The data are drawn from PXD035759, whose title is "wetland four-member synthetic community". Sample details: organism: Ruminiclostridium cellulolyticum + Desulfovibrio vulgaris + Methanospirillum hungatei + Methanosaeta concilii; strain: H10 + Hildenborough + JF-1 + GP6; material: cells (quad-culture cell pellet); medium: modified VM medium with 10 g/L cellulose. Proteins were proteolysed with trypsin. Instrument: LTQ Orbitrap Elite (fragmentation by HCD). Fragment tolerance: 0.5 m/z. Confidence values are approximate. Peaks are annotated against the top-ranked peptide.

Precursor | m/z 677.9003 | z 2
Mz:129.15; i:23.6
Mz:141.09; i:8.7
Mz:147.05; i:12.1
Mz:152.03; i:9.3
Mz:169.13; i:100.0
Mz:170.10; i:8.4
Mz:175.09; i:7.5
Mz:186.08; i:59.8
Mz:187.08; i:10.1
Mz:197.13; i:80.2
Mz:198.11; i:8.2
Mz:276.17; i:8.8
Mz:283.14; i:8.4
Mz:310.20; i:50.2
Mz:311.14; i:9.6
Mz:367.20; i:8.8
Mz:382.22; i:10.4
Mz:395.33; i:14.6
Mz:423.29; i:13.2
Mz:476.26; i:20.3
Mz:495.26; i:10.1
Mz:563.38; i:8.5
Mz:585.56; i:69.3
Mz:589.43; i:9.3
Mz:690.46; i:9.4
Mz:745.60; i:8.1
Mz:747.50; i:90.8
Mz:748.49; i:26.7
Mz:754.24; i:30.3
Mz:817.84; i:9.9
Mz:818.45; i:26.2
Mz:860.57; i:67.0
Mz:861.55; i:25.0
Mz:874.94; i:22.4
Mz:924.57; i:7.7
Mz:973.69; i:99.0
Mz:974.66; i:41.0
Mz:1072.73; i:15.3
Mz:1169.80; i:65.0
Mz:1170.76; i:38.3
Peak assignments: 147.05: y(1)+; 276.17: y(2)+; 476.26: y(4)+; 589.43: y(5)+; 690.46: y(6)+; 747.50: y(7)+; 860.57: y(8)+; 973.69: y(9)+; 1072.73: y(10)+; 1169.80: y(11)+; 585.56: y(11)++; 186.08: b(2)+; 283.14: b(3)+; 382.22: b(4)+; 495.26: b(5)+; 129.15: y(1)-H2O+; 169.13: b(2)-NH3+; 974.66: y(9)+ isotope; 1170.76: y(11)+ isotope
Assignment: GQPVLIGTISIEK
Confidence: 99%
Formula: C61H107N15O19 | Monoisotopic mass: 1353.7868 Da | Precursor error: -0.5 ppm | Explained intensity: 66% | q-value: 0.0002 | From protein: Protein translocase subunit SecA (secA, B8I1Y5) | Protein's organism: Ruminiclostridium cellulolyticum | Order taken from the database: G1-Q2, S10-I11